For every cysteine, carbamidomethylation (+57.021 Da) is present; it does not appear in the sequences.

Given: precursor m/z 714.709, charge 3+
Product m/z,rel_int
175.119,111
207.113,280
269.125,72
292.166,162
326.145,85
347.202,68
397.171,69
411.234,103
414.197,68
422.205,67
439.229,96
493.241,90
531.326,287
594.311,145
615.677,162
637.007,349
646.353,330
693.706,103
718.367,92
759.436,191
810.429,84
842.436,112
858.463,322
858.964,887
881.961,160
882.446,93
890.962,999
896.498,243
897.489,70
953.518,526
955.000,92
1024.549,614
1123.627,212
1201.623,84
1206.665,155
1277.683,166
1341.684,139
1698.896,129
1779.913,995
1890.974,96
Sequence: AYKPGNGLAM(+15.99)VAGHIDALTAR (prob. 0.99)
Modifications: oxidation on M10 | Theoretical neutral mass: 2141.1052 Da | Backbone bonds with an ion: 11 of 20 | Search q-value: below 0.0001 | Order taken from the database: A1-K3, P4-L8, A9-M10, A17-L18, T19-A20
Peak annotations:
| m/z | ion |
|---|---|
| 175.119 | y1 |
| 207.113 | a2 |
| 269.125 | int PGN |
| 292.166 | int YK |
| 326.145 | int PGNG |
| 347.202 | y3 |
| 439.229 | int PGNGL |
| 531.326 | y5 |
| 646.353 | y6 |
| 759.436 | y7 |
| 881.961 | y18-NH3++ |
| 896.498 | y8 |
| 953.518 | y9 |
| 1024.549 | y10 |
| 1123.627 | y11 |
| 1206.665 | y12-CH4SO |
| 1341.684 | y13 |
| 1779.913 | y18 |
| 1890.974 | y19-NH3 |

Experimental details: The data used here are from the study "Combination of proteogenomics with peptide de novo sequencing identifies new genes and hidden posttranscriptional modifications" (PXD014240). In terms of species, the sample is from Sordaria macrospora. Enzymatic digestion was performed using trypsin.